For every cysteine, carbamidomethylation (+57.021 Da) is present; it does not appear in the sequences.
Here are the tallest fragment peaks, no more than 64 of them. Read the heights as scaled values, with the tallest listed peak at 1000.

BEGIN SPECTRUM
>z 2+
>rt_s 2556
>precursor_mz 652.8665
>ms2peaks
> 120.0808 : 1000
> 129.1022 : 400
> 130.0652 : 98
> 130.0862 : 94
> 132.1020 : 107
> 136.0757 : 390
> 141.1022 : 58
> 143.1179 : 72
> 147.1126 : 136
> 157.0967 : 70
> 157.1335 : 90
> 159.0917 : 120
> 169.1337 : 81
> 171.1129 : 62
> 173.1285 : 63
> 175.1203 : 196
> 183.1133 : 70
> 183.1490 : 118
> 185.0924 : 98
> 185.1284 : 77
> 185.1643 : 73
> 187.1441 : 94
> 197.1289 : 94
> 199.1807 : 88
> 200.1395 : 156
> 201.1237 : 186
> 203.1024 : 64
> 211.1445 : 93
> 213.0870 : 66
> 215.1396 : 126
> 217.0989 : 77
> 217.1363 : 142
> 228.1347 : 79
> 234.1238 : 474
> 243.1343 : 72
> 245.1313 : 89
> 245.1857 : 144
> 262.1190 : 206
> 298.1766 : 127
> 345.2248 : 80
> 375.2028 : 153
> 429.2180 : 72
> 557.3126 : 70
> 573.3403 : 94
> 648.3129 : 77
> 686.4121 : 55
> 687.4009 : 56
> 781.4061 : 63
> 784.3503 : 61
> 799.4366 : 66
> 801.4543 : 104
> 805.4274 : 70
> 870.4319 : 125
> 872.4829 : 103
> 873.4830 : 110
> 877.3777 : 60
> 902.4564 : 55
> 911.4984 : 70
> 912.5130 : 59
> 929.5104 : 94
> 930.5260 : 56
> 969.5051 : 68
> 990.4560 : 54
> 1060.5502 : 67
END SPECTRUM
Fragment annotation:
* 132.1020 = y1 +L
* 245.1857 = y2 +L
* 930.5260 = y8
* 262.1190 = b2 +NF
* 375.2028 = b3 +L
* 929.5104 = b8
* 1060.5502 = b9 +M
* 911.4984 = b8-18
* 234.1238 = a2
* 298.1766 = int. PVT
* 429.2180 = int. PVTM
* 120.0808 = immonium F
Best hit: NFLEKPVTMLL - 0.98
PTMs: none | Elemental formula: C61H101N13O16S | Monoisotopic mass: 1303.7210 Da | Precursor error: -2.0 ppm | Intensity explained: 33% | Backbone bonds with an ion: 5 of 10 | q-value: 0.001 | Protein's organism: Gallus gallus | Precursor neutral mass: 1303.718 Da | Order taken from the database: N1-F2, E4-T8

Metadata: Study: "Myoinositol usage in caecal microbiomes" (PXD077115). The sample material stems from Gallus gallus. Sample conditions: material: enrichment culture cell pellet from caecal digesta; treatment: 13C-labelled myo-inositol, 1 mM; dose: 1 mM; time: 8 hour incubation; medium: anaerobic minimal medium, 39 °C. The digestion used trypsin. Which instrument and fragmentation? Q Exactive HF and HCD.